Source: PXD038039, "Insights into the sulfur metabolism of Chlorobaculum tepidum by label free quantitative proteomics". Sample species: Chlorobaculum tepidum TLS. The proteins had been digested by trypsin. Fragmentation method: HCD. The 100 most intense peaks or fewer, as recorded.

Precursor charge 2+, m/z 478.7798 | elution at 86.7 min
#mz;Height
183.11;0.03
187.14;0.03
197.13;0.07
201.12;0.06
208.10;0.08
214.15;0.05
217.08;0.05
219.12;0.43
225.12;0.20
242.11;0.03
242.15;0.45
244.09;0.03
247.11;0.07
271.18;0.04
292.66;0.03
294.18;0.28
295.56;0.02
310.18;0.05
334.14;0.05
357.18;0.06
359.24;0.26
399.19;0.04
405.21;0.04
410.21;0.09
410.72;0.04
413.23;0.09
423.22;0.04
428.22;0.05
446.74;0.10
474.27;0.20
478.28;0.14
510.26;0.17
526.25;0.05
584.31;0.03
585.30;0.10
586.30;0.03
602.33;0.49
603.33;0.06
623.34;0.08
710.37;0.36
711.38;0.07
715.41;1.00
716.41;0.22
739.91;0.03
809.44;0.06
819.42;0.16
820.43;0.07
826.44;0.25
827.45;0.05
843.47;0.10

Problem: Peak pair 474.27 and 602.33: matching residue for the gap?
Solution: The difference is 128.06, which corresponds to glutamine (Q), residue mass 128.06.

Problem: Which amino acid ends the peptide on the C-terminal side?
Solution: It is arginine (R).

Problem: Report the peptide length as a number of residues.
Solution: The peptide is 8 residues long.

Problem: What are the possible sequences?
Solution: LQIQDAIR (almost certain)

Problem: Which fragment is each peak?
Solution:
- y3, 359.24
- y4, 474.27
- y5, 602.33
- y6, 715.41
- y7, 843.47
- b2, 242.15
- y2-NH3, 271.18
- y5-H2O, 584.31
- y5-NH3, 585.30
- y5-H2O^2, 292.66
- y7-NH3, 826.44
- y7-H2O^2, 413.23
- b2-NH3, 225.12
- a2, 214.15
- internal-QD, 244.09
- internal-IQD, 357.18
- internal-IQDA, 428.22
- y5 isotope, 603.33
- y6 isotope, 716.41
- y7-NH3 isotope, 827.45
Looks chimeric with: M[Oxidation]VSLSEFK (2+), giving b2 247.11, y2 294.18, b3 334.14, y3 423.22, y4 510.26, y5 623.34, y6 710.37, y7 809.44